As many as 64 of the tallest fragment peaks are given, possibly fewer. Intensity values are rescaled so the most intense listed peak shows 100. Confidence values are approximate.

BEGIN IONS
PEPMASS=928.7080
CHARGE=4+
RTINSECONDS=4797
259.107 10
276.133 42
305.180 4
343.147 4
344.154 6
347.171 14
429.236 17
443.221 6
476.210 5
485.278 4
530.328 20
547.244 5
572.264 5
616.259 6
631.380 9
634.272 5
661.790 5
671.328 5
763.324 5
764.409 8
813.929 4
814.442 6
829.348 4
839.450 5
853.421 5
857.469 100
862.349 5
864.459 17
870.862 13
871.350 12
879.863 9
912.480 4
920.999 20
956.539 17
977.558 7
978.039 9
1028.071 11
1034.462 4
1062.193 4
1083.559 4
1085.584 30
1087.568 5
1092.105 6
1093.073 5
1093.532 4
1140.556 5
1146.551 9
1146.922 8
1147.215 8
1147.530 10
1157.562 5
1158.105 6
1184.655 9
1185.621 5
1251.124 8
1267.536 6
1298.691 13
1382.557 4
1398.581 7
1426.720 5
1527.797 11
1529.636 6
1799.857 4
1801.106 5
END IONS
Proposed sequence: FQAEASEKDSSSMMQTLLTVTQNVEVPETPKASK 99%
Formula: C157H259N41O58S2; Theoretical neutral mass: 3710.8019 Da; Mass error: +0.3 ppm; Bond coverage: 23 of 33; Protein match: Melanoma-associated antigen D2 (MAGED2, Q9UNF1); Organism: Homo sapiens
Explained peaks:
- 857.47: y8
- 276.13: b2
- 1085.58: y10
- 921.00: y17^2+
- 530.33: y5
- 956.54: y9
- 429.24: y8^2+
- 864.46: y16^2+
- 347.17: b3
- 870.86: b16-H2O^2+
- 1298.69: y12
- 871.35: b16-NH3^2+
- 1527.80: y14
- 1028.07: y19^2+
- 259.11: b2-NH3
- 1184.66: y11
- 631.38: y6
- 879.86: b16^2+
- 764.41: y14^2+
- 977.56: y18^2+
- 1398.58: b13
- 1092.11: y20^2+
- 443.22: internal VTQN
- 1267.54: b12
- 1529.64: b14
- 344.15: internal TQN
- 476.21: b4
- 839.45: y8-H2O
- 634.27: b6
- 763.32: b7
- 547.24: b5
- 813.93: y15^2+
- 829.35: b15^2+
- 912.48: y17-NH3^2+
- 305.18: y3
- 1034.46: b19-H2O^2+

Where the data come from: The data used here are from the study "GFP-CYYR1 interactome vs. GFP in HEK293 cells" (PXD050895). Derived from Homo sapiens. Sample details: strain: HEK293; material: cell lysate; extract: GFP-Trap affinity pull-down. Proteins were cut into peptides with trypsin. The fragmentation method was HCD, and the measurements were made on Q Exactive HF-X.